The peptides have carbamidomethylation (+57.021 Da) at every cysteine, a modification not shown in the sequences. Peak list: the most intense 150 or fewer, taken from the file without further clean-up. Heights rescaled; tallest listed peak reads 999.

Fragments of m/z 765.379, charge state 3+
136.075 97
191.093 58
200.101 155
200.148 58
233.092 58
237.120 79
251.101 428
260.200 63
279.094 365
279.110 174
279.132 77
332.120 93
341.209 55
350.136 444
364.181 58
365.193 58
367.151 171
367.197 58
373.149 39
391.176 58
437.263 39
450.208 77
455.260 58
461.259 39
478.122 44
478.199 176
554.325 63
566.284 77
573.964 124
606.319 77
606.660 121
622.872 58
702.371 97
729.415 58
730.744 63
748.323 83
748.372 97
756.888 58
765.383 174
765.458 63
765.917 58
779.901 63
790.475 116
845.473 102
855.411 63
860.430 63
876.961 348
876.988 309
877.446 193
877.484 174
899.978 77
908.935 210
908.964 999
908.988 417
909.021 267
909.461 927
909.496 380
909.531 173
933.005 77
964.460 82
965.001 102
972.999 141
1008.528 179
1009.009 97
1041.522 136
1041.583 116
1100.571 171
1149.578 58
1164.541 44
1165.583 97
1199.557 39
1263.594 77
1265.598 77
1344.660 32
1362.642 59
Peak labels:
136.075: imm. Y
251.101: a2
260.200: y2
279.094: b2
332.120: b3-H2O
350.136: b3
478.199: b4
765.383: p^3+
860.430: y15^2+
899.978: y16-H2O^2+
908.964: y16^2+
909.461: y16^2+ 13C
972.999: y17^2+
1008.528: y18^2+
1164.541: y10
1263.594: y11
1344.660: y12-H2O
Best hit: DYAQPPFLVVHGDSM(ox)ITM(ox)LK (good)
Modifications: oxidation on M15 and oxidation on M18
Elemental formula: C103H160N24O31S2
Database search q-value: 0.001
From protein: Peptidase M60 domain-containing protein (X801_06948, A0A1S8WRW9)
Neutral mass: 2293.115 Da
Order taken from the database: D1-Y2, P6-V9, H11-M18, L19-K20

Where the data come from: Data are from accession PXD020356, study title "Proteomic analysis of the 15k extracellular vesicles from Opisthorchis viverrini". Origin (species): Opisthorchis viverrini. 15k EVs trypsin-shaved for surface peptides; sonicated to release cargo; pellet solubilised in Triton X-100/SDS for membrane proteins; SDS-PAGE in-gel digestion; Zip-Tip desalting; nanoLC C18 3-40% acetonitrile gradient; TripleTOF 6600 positive-mode IDA. Experimental condition: material: extracellular vesicles pelleting at 15,000 g (microvesicles); extract: EV cargo (luminal) proteins. Proteolysis: trypsin. Spectrometer: TripleTOF 6600.